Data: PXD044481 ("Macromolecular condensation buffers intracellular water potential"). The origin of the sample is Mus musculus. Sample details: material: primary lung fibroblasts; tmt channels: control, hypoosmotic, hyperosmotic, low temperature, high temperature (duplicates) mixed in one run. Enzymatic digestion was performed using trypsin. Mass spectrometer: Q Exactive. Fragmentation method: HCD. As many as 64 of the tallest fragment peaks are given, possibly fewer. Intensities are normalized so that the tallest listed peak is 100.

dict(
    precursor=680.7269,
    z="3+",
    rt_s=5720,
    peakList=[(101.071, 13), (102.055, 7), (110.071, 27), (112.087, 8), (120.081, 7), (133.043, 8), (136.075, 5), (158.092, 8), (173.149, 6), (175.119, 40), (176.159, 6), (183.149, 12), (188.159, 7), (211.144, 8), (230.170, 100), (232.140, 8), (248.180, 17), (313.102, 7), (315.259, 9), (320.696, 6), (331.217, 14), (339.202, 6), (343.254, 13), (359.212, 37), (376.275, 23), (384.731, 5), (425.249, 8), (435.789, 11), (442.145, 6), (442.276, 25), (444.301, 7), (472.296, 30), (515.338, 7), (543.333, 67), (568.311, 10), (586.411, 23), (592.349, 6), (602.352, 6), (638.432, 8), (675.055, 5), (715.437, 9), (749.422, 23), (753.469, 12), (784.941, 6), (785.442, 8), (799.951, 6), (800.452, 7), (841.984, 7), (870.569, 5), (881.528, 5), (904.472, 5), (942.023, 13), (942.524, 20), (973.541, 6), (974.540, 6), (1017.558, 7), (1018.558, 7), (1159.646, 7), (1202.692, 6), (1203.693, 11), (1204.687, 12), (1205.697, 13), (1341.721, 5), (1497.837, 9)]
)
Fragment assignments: 175.12: y1, 232.14: y2, 442.28: y4, 870.57: y6, 435.79: y6^2+, 1159.65: y8, 1497.84: y11, 749.42: y11^2+, 784.94: y12^2+, 359.21: b1, 472.30: b2, 543.33: b3, 753.47: b5, 881.53: b6, 799.95: b10^2+, 158.09: y1-17, 425.25: y4-17, 331.22: a1, 444.30: a2, 515.34: a3, 675.06: parent-17^3+, 183.15: int. PL-28, 211.14: int. PL, 339.20: int. PLQ, 101.07: immonium Q, 102.06: immonium E, 112.09: immonium R-17, 133.04: immonium C(cam), 230.17: whole tag, 785.44: y12^2+ isotope, 800.45: b10^2+ isotope
Proposed peptide: [+229.1629]-ELAPLQC[+57.0215]EAK[+229.1629]PLGR 0.99
Error: -0.7 ppm
Explained intensity: 62%
Bonds covered: 9 of 13
Taxon: Mus musculus